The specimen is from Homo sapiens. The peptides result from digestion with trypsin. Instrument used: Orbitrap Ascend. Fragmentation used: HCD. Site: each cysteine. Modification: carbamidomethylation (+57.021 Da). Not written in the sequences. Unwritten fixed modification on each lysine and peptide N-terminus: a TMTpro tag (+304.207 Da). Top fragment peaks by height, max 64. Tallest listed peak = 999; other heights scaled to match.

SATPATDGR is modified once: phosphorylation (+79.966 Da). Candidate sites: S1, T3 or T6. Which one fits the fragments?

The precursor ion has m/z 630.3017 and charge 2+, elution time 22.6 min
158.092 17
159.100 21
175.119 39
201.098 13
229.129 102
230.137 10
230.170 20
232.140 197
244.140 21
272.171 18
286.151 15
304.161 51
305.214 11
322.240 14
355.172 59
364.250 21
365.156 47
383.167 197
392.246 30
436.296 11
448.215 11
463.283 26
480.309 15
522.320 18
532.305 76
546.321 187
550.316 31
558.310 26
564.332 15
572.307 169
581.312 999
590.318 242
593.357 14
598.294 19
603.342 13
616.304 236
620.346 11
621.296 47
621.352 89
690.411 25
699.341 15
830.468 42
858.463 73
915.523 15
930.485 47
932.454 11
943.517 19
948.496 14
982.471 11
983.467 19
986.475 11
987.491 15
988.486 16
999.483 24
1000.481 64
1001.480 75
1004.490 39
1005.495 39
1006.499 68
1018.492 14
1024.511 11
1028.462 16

When tested against b1 at 392.246 and b2 at 463.283, the placement at T3 holds and the placement at S1 does not. y4 at 448.215 and y6 at 616.304 will fit T3 but will not fit T6. The modification is located at T3, i.e. SAT[Phospho]PATDGR.

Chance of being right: 0.99
Ions assigned: {"y1-NH3": 158.092, "y1": 175.119, "y2": 232.140, "tag ion": 305.214, "a1": 364.250, "b1": 392.246, "y4": 448.215, "b2": 463.283, "b3-H3PO4": 546.321, "precursor-H3PO4++": 581.312, "y6-H2O": 598.294, "y6": 616.304, "precursor-H2O++": 621.296, "y7-H3PO4": 699.341, "b7-H3PO4": 930.485, "b7": 1028.462}